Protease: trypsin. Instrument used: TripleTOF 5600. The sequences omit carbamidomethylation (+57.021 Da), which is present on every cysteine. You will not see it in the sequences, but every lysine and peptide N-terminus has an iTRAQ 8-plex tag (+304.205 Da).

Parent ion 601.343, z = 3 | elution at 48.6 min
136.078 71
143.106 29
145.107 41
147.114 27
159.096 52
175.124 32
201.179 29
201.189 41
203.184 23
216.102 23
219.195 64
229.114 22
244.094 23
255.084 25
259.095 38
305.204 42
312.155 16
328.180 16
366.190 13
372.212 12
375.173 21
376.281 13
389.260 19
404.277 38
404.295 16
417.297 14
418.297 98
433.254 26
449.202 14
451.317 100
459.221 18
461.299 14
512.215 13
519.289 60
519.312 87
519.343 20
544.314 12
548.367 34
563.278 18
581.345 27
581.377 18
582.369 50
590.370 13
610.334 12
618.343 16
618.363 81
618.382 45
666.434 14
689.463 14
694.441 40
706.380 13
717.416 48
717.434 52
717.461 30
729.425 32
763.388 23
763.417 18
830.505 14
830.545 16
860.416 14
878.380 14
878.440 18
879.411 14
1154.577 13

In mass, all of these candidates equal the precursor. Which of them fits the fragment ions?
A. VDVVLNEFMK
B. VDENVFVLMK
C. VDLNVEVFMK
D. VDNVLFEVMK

Candidate A: VDVVLNEFMK. A count of matched b and y ions gives 8 for A, 4 for B, 5 for C and 4 for D.

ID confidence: very high
Annotation:
y1+: 451.317
b2+: 519.312
b4+: 717.434
y2+: 582.369
b3+: 618.382
b1+: 404.277
y3+: 729.425
b5+: 830.545
a1+: 376.281
a3+: 590.370